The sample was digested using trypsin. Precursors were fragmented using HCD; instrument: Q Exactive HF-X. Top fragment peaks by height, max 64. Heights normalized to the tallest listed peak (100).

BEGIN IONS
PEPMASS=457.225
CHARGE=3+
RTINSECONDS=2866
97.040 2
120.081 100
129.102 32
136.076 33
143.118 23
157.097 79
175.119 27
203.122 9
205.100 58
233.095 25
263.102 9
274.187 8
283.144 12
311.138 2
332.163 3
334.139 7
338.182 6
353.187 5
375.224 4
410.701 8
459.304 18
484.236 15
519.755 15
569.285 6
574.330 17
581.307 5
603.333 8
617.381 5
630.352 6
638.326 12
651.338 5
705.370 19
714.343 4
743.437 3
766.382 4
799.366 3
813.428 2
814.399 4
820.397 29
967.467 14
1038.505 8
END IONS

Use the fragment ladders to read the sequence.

The precursor m/z of 457.225 at charge 3+ translates to a neutral mass of 1368.653 Da.

y series read C-terminus first; origin at water plus a proton (19.018):
y1 175.119: +156.101 = R
y2 274.187: +99.068 = V
y4 459.304: +185.117 = possibly G + K (order not shown)
y5 574.330: +115.026 = D
y6 705.370: +131.040 = M
y7 820.397: +115.027 = D
y8 967.467: +147.070 = F
y9 1038.505: +71.038 = A
Spacing between the final y ion and MH+: 331.16 = unidentified residues

In the b series, reading runs from the N-terminus and begins at a proton (1.007):
b2 233.095: +232.088 = possibly M + T (order not shown)
b3 332.163: +99.068 = V

Together the steps give <gap 232.088>VAFDMD<gap 185.117>VR, with each open stretch written as its mass.

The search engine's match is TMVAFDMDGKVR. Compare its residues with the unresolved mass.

Gap 232.088 -> TM (232.088)
Gap 185.117 -> GK (185.116)
The peptide's calculated mass is 1368.653 Da.

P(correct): 99%
Fragment matches: 120.081 is Imm-F, 175.119 is y1, 205.100 is a2, 233.095 is b2, 263.102 is int. FD, 274.187 is y2, 332.163 is b3, 334.139 is int. AFD, 353.187 is y6++, 410.701 is y7++, 459.304 is y4, 484.236 is y8++, 519.755 is y9++, 569.285 is y10++, 574.330 is y5, 705.370 is y6, 820.397 is y7, 967.467 is y8, 1038.505 is y9